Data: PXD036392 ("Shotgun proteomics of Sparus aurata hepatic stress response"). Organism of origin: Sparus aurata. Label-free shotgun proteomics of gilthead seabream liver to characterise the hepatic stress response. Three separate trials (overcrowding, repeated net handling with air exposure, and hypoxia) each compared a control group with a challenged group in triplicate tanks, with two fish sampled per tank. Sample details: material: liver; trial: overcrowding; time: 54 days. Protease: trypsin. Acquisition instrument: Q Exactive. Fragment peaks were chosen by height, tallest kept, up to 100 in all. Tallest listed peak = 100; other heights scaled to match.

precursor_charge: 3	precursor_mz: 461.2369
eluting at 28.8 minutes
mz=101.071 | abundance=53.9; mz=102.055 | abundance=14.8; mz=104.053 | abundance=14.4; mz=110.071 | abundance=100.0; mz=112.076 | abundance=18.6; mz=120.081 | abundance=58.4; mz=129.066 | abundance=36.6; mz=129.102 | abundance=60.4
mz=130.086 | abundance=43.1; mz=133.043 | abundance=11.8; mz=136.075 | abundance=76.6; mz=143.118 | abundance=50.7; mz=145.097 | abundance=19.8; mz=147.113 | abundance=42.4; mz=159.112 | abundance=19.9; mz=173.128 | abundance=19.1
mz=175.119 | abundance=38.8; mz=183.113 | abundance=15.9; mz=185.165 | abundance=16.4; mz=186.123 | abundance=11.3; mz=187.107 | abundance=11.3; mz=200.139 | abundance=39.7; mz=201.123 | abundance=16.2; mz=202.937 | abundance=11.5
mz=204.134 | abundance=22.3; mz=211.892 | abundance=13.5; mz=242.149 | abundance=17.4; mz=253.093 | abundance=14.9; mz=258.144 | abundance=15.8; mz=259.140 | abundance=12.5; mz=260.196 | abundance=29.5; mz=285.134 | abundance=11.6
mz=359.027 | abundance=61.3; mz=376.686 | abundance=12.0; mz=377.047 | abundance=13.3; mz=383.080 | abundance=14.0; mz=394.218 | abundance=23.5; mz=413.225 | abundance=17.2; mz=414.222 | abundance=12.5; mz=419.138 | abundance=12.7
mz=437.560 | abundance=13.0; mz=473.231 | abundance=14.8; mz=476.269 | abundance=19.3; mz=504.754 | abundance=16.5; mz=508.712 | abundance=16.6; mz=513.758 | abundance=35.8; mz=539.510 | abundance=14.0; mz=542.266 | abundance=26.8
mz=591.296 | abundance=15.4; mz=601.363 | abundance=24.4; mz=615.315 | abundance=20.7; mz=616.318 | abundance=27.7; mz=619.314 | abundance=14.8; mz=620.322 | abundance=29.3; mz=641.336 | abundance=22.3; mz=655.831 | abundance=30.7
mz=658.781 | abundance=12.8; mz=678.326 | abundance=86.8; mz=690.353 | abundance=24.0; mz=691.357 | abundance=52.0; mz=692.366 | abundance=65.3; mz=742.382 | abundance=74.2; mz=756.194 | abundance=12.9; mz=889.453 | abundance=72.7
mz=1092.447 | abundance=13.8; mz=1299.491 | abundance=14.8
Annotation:
ion	m/z
a2	101.071
imm E	102.055
imm H	110.071
imm F	120.081
b2	129.066
y1	175.119
y2-NH3	259.140
y3	413.225
y12^3	437.560
y8-H2O^2	504.754
y8^2	513.758
y4	542.266
y5	641.336
y12^2	655.831
y6	742.382
y7	889.453
Top hit: AGGGIHFTVEHTR, near certain
Chemical formula: C60H92N20O18 | Monoisotopic mass: 1380.6898 Da | Explained intensity: 33% | Backbone bonds with an ion: 9 of 12 | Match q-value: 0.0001 | From protein: Probable imidazolonepropionase (AMDHD1, A0A671WWB4) | Species: Sparus aurata